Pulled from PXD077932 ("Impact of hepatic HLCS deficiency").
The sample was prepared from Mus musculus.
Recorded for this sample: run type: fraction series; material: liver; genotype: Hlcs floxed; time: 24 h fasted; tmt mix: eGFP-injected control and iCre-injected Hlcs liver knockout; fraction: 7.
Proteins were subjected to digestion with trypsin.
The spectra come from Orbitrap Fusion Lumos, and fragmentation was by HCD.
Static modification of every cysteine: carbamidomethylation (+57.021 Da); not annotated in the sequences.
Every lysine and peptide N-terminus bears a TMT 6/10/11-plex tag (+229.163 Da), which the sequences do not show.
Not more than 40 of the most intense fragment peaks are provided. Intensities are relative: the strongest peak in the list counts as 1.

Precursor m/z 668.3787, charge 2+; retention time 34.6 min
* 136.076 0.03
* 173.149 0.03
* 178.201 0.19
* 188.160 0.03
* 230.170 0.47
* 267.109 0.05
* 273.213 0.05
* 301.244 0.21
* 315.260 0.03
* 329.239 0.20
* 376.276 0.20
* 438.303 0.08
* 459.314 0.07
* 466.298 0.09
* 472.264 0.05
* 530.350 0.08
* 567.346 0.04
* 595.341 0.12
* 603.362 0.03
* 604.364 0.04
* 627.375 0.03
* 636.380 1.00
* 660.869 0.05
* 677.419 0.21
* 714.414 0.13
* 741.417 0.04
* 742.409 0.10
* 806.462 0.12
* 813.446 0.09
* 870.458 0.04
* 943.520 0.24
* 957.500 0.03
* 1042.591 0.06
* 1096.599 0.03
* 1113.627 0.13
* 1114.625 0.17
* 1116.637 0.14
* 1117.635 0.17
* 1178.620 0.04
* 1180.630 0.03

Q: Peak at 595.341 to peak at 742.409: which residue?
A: gap=147.068; residue=phenylalanine (F); residue mass=147.068

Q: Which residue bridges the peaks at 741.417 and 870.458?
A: A residue mass of 129.043, that of glutamate (E), matches the observed gap of 129.041.

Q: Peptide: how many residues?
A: Residues: 7.

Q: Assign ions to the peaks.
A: [(230.170, "intact tag"), (301.244, "a(1)"), (329.239, "b(1)"), (376.276, "y(1)"), (438.303, "a(2)"), (459.314, "y(2)-64"), (466.298, "b(2)"), (530.350, "y(3)-64"), (567.346, "a(3)"), (595.341, "b(3)"), (636.380, "parent-64^2"), (677.419, "y(4)-64"), (714.414, "a(4)"), (741.417, "y(4)"), (742.409, "b(4)"), (806.462, "y(5)-64"), (813.446, "b(5)"), (870.458, "y(5)"), (943.520, "y(6)-64")]

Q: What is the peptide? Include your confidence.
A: {"VHEFAM[Oxidation]K": 0.99}

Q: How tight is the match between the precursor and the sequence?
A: The m/z calculates to 668.3784, so the error is +0.5 ppm.